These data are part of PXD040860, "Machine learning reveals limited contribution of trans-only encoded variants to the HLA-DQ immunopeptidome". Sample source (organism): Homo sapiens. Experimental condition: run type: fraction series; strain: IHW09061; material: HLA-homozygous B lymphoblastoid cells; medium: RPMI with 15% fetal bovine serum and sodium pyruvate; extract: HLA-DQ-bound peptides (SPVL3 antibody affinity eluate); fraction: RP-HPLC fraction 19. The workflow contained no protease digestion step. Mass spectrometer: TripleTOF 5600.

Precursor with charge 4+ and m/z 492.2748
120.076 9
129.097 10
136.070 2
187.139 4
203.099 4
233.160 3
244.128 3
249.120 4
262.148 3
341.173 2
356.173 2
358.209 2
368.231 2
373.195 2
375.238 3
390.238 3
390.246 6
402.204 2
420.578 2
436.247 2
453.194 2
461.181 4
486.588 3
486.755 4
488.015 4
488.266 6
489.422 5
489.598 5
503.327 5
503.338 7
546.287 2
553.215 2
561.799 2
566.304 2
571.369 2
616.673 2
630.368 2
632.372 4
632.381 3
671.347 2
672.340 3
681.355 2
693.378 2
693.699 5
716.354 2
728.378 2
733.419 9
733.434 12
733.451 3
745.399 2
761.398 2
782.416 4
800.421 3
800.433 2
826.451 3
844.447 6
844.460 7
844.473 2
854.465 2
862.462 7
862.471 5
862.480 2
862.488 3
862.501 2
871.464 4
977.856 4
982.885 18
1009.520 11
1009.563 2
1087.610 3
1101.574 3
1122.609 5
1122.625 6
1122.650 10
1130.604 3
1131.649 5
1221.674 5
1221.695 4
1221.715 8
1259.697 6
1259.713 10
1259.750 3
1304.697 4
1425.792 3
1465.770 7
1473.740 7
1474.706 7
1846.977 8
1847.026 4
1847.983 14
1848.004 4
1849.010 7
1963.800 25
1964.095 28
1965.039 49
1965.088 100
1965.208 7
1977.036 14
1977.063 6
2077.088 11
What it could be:
1. KKSGESQVLFETEISRK [0.90]
Monoisotopic mass: 1965.0531 Da; Explained intensity: 12%; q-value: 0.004; Protein match: Heat shock 70 kDa protein 13 (HSPA13, P48723); Location: 352-368; Organism: Homo sapiens; Precursor neutral mass: 1965.070 Da; Stretches of unproven order: K1-Q7, S15-K17
Explained peaks: {"390.246": "y3", "503.327": "y4", "632.372": "y5", "733.419": "y6", "862.462": "y7", "1009.520": "y8", "1122.609": "y9", "561.799": "y9^2", "1221.674": "y10", "373.195": "b7^2", "844.447": "b8", "358.209": "y6-H2O^2", "826.451": "b8-H2O", "488.015": "p-NH3^4", "488.266": "p-NH3^4+i"}